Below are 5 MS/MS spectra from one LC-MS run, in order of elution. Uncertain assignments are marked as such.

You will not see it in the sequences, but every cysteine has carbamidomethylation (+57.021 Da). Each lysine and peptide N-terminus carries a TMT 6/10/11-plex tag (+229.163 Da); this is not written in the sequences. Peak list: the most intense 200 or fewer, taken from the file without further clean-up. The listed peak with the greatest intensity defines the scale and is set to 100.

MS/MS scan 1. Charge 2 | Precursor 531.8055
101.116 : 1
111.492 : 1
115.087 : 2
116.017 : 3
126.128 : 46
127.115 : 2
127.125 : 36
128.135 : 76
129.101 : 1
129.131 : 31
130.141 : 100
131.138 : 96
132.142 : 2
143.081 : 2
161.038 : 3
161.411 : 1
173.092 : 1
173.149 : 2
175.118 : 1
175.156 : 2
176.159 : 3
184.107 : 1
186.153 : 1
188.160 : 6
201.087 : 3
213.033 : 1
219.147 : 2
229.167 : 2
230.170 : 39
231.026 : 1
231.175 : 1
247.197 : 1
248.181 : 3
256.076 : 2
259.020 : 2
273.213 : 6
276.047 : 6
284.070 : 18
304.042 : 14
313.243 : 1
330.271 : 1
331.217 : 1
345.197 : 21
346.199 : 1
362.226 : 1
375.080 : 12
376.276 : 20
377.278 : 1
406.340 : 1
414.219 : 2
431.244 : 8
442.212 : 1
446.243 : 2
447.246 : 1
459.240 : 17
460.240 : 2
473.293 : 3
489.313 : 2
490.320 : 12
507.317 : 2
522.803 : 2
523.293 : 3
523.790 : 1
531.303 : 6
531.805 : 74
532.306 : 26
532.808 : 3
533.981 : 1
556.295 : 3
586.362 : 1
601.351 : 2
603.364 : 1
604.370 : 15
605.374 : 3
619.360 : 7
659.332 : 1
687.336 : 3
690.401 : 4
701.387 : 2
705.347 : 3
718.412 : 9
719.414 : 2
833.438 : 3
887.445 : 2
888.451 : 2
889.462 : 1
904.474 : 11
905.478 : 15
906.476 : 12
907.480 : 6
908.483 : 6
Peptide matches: not identified

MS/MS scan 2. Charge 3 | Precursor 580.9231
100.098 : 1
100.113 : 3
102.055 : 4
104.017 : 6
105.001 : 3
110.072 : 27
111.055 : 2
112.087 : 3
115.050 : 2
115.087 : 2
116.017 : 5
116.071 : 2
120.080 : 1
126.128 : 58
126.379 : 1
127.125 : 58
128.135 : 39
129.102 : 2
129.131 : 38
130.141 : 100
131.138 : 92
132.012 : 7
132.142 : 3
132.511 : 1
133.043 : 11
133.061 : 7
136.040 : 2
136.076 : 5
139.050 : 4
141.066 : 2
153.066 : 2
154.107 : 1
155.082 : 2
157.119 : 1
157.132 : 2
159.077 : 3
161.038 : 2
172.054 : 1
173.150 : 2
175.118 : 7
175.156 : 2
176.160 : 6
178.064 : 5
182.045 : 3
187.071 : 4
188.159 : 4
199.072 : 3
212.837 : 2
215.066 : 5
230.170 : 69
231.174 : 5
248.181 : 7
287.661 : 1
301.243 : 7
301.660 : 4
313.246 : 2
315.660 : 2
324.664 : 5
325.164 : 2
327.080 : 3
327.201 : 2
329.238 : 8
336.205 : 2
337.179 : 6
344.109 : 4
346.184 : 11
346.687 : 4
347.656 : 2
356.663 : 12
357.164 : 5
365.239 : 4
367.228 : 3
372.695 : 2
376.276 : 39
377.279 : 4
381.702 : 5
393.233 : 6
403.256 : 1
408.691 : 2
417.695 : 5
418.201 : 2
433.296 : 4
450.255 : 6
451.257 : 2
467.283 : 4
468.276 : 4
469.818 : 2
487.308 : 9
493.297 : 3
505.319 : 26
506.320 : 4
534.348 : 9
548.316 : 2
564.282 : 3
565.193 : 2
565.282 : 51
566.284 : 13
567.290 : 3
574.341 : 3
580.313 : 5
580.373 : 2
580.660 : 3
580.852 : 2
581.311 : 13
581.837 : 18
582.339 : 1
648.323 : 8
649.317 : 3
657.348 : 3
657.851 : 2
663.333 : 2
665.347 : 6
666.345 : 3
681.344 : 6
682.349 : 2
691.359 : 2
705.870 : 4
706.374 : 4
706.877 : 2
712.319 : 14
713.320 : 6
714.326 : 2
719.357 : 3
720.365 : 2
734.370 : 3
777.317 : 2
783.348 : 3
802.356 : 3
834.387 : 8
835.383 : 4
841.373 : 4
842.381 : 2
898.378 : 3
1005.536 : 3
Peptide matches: no confident match

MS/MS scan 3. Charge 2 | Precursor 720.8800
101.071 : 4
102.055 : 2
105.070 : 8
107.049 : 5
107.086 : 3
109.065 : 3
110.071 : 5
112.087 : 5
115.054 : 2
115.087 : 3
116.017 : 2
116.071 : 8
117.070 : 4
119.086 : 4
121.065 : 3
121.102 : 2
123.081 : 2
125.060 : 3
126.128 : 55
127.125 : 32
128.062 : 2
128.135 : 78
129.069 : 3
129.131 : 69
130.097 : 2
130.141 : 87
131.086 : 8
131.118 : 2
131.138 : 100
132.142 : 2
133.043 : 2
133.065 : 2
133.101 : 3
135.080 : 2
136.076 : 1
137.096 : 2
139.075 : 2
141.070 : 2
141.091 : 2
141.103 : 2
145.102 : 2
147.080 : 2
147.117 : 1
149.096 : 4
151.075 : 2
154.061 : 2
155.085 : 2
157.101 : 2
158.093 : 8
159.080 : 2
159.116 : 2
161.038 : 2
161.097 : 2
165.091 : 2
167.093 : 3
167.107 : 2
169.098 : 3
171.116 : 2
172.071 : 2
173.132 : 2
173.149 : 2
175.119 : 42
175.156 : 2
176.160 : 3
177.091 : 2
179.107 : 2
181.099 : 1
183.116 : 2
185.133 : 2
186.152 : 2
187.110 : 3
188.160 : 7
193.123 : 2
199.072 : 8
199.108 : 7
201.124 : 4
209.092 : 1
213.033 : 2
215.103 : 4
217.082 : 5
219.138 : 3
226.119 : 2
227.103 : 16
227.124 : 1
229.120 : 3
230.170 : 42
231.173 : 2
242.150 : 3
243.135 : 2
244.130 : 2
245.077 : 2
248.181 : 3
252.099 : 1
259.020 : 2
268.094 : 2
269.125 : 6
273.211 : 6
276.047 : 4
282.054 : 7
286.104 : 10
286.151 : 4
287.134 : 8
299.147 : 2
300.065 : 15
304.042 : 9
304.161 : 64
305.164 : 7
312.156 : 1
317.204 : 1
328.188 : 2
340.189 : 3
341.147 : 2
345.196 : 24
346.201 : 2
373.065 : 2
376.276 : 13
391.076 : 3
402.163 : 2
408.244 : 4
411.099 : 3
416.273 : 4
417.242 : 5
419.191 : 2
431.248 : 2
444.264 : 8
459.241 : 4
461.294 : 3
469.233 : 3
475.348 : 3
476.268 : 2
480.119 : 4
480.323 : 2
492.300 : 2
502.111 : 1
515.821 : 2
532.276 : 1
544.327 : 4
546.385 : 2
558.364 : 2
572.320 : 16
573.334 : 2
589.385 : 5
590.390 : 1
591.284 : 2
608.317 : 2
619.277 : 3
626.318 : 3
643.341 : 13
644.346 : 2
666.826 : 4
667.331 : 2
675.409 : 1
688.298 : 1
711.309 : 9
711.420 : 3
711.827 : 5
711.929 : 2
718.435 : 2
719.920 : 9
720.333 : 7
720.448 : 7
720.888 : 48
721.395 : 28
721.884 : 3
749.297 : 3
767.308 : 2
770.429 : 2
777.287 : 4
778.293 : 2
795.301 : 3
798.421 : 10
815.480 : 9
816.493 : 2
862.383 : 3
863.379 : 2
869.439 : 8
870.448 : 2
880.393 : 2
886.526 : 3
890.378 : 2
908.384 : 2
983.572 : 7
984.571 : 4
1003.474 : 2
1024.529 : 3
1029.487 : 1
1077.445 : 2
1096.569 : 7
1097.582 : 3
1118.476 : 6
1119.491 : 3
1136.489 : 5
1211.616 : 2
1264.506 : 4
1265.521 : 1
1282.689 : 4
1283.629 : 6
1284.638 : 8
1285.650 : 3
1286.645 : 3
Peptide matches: unassigned

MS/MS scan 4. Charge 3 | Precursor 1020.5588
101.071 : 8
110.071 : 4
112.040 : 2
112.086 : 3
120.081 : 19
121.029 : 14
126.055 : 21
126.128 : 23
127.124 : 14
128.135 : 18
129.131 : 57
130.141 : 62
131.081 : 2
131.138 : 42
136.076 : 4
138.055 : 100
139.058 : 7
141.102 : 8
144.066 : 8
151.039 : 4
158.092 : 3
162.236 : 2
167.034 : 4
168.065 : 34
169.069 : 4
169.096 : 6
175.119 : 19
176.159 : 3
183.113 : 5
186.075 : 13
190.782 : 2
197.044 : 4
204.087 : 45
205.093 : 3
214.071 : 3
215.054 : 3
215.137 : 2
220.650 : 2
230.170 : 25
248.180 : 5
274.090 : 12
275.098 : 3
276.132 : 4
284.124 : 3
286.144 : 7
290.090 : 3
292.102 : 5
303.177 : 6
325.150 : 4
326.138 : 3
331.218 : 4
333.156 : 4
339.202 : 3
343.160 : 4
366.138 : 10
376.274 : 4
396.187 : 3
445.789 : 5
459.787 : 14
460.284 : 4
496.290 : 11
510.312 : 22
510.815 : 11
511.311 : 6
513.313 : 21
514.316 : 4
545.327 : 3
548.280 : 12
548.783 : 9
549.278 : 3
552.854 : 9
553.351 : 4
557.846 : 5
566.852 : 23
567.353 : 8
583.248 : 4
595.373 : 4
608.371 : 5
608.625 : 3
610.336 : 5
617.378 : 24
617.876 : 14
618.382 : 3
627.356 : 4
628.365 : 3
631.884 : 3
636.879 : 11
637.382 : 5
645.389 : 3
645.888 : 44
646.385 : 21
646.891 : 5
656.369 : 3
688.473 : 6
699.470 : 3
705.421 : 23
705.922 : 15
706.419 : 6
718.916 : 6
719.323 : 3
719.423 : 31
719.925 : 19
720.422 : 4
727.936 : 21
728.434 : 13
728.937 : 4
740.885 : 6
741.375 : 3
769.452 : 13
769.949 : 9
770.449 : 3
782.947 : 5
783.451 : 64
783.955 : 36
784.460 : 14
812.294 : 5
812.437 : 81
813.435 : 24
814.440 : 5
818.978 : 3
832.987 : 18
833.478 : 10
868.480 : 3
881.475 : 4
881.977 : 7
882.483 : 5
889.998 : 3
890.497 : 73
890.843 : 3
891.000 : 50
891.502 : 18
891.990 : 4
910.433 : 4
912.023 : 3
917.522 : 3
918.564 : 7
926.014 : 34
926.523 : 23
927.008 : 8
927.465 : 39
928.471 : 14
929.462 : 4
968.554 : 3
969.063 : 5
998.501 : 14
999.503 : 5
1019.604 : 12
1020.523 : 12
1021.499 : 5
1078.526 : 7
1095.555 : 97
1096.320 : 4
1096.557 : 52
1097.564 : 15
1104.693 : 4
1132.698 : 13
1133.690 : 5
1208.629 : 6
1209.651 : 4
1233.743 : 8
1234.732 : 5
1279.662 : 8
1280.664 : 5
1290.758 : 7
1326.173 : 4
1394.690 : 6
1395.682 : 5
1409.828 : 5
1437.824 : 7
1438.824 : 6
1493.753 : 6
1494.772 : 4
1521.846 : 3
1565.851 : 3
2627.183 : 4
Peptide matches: unknown

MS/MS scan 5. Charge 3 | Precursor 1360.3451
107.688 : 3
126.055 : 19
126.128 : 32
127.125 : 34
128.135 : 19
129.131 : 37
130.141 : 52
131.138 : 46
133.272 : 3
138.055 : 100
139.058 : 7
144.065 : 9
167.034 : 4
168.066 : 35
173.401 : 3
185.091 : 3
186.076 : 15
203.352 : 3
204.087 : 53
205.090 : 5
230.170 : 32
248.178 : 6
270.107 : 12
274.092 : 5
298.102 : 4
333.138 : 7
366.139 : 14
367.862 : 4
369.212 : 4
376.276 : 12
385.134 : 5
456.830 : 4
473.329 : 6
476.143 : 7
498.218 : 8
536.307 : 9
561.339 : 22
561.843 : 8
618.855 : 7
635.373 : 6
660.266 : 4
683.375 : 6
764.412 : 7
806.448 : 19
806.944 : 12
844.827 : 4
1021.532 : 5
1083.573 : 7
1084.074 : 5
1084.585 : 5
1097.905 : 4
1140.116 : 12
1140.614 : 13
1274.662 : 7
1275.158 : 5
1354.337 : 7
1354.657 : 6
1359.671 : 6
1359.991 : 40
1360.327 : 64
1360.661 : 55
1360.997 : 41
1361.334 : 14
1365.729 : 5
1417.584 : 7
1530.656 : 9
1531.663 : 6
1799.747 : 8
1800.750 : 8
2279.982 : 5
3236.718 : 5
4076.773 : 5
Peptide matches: unassigned

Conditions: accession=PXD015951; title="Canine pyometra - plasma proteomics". The sample originates from Canis lupus familiaris. Conditions of this sample: material: blood plasma. Digestion of the proteins employed trypsin. The mass spectrometer used for acquisition was Q Exactive Plus.